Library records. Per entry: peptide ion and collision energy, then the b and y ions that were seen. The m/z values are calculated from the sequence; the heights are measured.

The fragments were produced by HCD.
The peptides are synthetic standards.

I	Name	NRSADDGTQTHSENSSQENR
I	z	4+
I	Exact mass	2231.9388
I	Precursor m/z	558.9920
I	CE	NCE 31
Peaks
175.119:0.06 "y1"
271.151:0.05 "b2"
272.627:0.02 "b5^2+"
273.635:0.07 "y4^2+"
289.162:0.23 "y2"
317.151:0.07 "y5^2+"
330.141:0.03 "b6^2+"
358.183:0.02 "b3"
358.652:0.04 "b7^2+"
360.667:0.04 "y6^2+"
395.174:0.02 "b11^3+"
409.175:0.09 "b8^2+"
418.204:0.60 "y3"
429.220:0.08 "b4"
523.729:0.02 "b10^2+"
525.565:0.01 "y14^3+"
534.224:0.11 "b15^3+"
544.247:0.17 "b5"
546.263:1.00 "y4"
592.258:0.05 "b11^2+"
594.255:0.06 "y10^2+"
633.295:0.31 "y5"
635.774:0.08 "b12^2+"
644.779:0.08 "y11^2+"
659.274:0.17 "b6"
700.295:0.40 "b13^2+"
708.809:0.09 "y12^2+"
716.296:0.22 "b7"
720.327:0.08 "y6"
757.317:0.56 "b14^2+"
759.332:0.06 "y13^2+"
787.843:0.06 "y14^2+"
800.833:0.24 "b15^2+"
817.344:0.09 "b8"
834.370:0.03 "y7"
844.349:0.05 "b16^2+"
845.357:0.03 "y15^2+"
908.378:0.01 "b17^2+"
945.402:0.02 "b9"
1046.450:0.03 "b10"
1050.445:0.02 "y9"
END

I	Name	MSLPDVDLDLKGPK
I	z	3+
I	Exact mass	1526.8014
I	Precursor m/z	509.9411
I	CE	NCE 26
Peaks
147.113:0.01 "y1"
219.080:0.08 "b2"
244.166:0.01 "y2"
271.687:0.01 "y5^2+"
301.187:0.03 "y3"
329.200:0.01 "y6^2+"
332.164:0.02 "b3"
385.742:0.02 "y7^2+"
429.282:0.01 "y4"
443.256:0.01 "y8^2+"
492.790:0.03 "y9^2+"
542.366:0.02 "y5"
544.244:0.01 "b5"
550.303:0.03 "y10^2+"
598.830:1.00 "y11^2+"
655.372:0.17 "y12^2+"
657.393:0.04 "y6"
698.888:0.17 "y13^2+"
758.339:0.01 "b7"
770.477:0.03 "y7"
885.504:0.06 "y8"
984.572:0.03 "y9"
1099.599:0.03 "y10"
1196.652:0.03 "y11"
END

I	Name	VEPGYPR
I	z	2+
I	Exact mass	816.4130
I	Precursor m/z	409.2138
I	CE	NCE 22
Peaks
175.119:0.01 "y1"
229.118:0.23 "b2"
272.172:0.03 "y2"
295.158:1.00 "y5^2+"
359.680:0.01 "y6^2+"
435.235:0.01 "y3"
492.257:0.05 "y4"
589.309:0.60 "y5"
718.352:0.01 "y6"
END

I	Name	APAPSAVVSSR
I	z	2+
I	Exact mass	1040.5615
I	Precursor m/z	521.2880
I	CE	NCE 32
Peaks
169.097:0.61 "b2"
175.119:0.02 "y1"
240.134:0.26 "b3"
262.151:0.01 "y2"
274.164:0.01 "y5^2+"
337.187:0.02 "b4"
349.183:0.06 "y3"
401.725:0.97 "y8^2+"
424.219:0.02 "b5"
437.243:0.08 "y9^2+"
448.251:0.14 "y4"
485.769:0.16 "y10^2+"
495.256:0.01 "b6"
547.320:0.13 "y5"
594.325:0.01 "b7"
618.357:0.15 "y6"
693.393:0.01 "b8"
705.389:0.26 "y7"
780.425:0.01 "b9"
802.442:1.00 "y8"
873.479:0.39 "y9"
970.532:0.03 "y10"
END